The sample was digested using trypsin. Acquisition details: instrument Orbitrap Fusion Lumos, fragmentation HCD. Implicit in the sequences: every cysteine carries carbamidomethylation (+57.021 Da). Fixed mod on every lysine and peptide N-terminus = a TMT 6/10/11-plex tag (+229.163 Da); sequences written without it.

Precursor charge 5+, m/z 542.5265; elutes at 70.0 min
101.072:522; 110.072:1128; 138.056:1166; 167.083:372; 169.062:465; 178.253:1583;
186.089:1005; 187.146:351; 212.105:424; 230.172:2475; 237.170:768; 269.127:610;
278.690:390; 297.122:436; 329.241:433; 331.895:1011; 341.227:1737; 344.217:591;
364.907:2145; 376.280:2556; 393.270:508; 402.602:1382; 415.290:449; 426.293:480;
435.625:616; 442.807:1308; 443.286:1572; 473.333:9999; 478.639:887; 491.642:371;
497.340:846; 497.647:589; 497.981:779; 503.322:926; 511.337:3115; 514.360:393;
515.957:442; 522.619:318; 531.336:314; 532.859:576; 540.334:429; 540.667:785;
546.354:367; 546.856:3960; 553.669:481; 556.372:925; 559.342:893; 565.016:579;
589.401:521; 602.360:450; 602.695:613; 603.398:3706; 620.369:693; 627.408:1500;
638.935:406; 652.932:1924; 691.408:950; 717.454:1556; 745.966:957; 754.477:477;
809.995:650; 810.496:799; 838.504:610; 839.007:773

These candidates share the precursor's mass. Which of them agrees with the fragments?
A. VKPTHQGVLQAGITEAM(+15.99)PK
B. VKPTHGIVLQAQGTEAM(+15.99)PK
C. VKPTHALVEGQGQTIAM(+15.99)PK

C fits best. b and y ions with a match: 9 for A, 9 for B and 23 for C.

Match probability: 0.99
Peak annotations: 101.072 -> Q immonium; 110.072 -> H immonium; 186.089 -> int(GQ); 230.172 -> tag ion; 237.170 -> y2++; 329.241 -> b1; 341.227 -> b5+++; 364.907 -> b6+++; 376.280 -> y1; 402.602 -> b7+++; 435.625 -> b8+++; 442.807 -> b4++; 473.333 -> y2; 478.639 -> b9+++; 497.647 -> b10+++; 497.981 -> b10+++ 13C; 511.337 -> b5++; 540.334 -> b11+++; 540.667 -> b11+++ 13C; 546.856 -> b6++; 556.372 -> y3-CH4SO; 559.342 -> b12+++; 602.360 -> y3-H2O; 603.398 -> b7++; 620.369 -> y3; 627.408 -> y4-CH4SO; 652.932 -> b8++; 691.408 -> y4; 717.454 -> b9++; 745.966 -> b10++; 809.995 -> b11++; 810.496 -> b11++ 13C; 838.504 -> b12++; 839.007 -> b12++ 13C